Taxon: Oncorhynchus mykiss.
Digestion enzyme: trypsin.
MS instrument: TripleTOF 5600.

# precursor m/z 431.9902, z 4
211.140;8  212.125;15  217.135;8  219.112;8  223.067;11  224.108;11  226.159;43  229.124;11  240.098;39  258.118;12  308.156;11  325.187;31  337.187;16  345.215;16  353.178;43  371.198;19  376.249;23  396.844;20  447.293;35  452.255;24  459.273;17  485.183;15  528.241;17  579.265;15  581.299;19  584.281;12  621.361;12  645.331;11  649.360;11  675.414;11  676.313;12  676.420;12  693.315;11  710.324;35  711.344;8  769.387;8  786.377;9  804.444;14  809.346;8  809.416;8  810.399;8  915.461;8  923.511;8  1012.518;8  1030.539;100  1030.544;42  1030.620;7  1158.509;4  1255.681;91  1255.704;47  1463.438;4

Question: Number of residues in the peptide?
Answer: Length: 15 residues.

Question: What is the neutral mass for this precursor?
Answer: Mass (neutral) 1723.932 Da, computed as (m/z − 1.00728) × 4.

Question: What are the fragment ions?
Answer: 240.10 b2-H2O; 353.18 b3-H2O; 371.20 b3; 376.25 y3; 447.29 y4; 452.26 y12^3+; 581.30 b10-H2O^2+; 675.41 y6; 804.44 y7; 915.46 y8-H2O; 1012.52 y9-H2O; 1030.54 y9; 1255.68 y11

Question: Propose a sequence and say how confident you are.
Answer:
  EQIVPKPEEEVATKK | firm

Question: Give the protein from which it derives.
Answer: Large ribosomal subunit protein uL22 (A0A8C7S5T4), residues 181 to 195; it is shared, with other genes numbering 4.

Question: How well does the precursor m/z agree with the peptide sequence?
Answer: Referenced to the computed m/z of 431.9912, the error is -2.3 ppm.